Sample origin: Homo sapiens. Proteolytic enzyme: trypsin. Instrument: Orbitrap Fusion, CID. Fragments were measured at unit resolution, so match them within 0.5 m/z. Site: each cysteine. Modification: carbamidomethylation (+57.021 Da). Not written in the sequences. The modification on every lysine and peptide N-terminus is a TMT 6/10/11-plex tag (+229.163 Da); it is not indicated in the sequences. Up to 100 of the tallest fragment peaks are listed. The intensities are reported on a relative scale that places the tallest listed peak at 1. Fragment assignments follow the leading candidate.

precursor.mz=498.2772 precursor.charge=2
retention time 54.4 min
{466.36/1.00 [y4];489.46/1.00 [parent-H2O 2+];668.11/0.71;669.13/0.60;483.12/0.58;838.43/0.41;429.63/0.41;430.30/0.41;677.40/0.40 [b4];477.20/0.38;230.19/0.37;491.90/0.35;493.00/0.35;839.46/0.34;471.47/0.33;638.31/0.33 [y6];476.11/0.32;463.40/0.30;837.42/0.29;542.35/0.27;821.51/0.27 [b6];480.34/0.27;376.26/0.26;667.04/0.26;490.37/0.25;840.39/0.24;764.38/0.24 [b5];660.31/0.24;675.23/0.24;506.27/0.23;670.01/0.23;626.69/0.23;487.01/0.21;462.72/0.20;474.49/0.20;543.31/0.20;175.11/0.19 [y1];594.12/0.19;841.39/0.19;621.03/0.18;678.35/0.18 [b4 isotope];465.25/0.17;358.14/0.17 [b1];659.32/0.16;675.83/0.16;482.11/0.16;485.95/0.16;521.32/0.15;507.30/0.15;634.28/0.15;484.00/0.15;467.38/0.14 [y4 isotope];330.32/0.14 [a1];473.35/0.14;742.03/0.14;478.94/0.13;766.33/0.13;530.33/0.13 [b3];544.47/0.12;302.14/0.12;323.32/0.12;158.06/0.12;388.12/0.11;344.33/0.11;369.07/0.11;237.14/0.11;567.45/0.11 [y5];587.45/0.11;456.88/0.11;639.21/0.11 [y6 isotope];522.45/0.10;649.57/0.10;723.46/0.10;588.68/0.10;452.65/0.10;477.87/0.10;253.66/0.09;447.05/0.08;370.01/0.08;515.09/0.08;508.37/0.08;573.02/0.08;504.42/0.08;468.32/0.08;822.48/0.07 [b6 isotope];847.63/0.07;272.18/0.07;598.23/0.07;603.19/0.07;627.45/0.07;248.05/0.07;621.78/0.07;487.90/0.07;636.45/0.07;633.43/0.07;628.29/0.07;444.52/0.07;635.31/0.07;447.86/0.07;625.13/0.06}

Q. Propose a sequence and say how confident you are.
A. QATFSGR
Match confidence: very likely, 95%
Next best: none found

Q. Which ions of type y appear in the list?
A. y1, y4, y5 and y6.